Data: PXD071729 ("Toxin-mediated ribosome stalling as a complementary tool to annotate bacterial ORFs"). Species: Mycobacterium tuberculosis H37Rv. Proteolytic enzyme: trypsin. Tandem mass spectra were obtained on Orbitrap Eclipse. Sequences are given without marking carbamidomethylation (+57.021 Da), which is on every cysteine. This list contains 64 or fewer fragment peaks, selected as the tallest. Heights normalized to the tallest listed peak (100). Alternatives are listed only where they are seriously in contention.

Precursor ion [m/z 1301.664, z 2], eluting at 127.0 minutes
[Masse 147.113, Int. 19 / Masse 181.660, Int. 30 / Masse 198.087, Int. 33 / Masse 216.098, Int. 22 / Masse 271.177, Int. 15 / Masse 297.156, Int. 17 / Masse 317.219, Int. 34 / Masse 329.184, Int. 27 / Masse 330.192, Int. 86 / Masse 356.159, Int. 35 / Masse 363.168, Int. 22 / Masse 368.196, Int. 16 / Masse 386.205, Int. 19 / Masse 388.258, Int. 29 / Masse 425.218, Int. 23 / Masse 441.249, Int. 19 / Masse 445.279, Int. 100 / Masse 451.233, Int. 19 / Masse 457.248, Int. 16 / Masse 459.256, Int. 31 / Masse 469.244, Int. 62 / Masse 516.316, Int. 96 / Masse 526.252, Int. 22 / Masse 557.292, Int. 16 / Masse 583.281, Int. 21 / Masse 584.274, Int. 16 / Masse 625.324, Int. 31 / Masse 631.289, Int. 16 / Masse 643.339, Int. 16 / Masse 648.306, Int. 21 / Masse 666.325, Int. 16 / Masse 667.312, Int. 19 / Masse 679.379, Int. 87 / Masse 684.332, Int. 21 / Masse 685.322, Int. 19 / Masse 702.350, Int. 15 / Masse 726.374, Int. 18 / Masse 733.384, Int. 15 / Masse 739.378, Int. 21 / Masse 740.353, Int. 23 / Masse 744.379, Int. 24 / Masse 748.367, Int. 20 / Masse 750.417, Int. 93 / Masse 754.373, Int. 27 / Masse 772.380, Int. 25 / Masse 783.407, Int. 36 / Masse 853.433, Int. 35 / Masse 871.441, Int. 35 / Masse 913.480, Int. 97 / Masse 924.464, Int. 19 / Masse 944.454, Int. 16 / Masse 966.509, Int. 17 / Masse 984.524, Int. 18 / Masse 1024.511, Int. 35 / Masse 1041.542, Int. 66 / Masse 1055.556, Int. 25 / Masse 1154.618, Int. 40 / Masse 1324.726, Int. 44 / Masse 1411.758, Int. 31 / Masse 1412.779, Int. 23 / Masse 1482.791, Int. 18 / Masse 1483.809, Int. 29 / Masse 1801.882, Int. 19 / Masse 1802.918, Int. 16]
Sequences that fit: {"GTGTGINTVGFDASGLIQYAYAGAGLK": "99%"}
Explained intensity: 58% | Backbone bonds with an ion: 15 of 26 | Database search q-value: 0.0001 | Protein: NLP/P60 family protein (MT1617, Q7D8A9) | Taxon: Mycobacterium tuberculosis | Precursor neutral mass: 2601.313 Da | Order not fixed by the main ion series: G1-G3, T4-T8, V9-D12, G15-L16, G25-L26
Annotated peaks: 147.113 -> y1, 198.087 -> b3-H2O, 216.098 -> b3, 317.219 -> y3, 329.184 -> INT internal, 356.159 -> b5-H2O, 363.168 -> QYA internal, 386.205 -> TGIN internal, 388.258 -> y4, 445.279 -> y5, 469.244 -> b6-H2O, 516.316 -> y6, 583.281 -> b7-H2O, 584.274 -> b7-NH3, 679.379 -> y7, 684.332 -> b8-H2O, 685.322 -> b8-NH3, 702.350 -> b8, 733.384 -> y8-NH3, 750.417 -> y8, 783.407 -> b9-H2O, 913.480 -> y9, 1024.511 -> y10-NH3, 1041.542 -> y10, 1154.618 -> y11, 1324.726 -> y13, 1411.758 -> y14, 1482.791 -> y15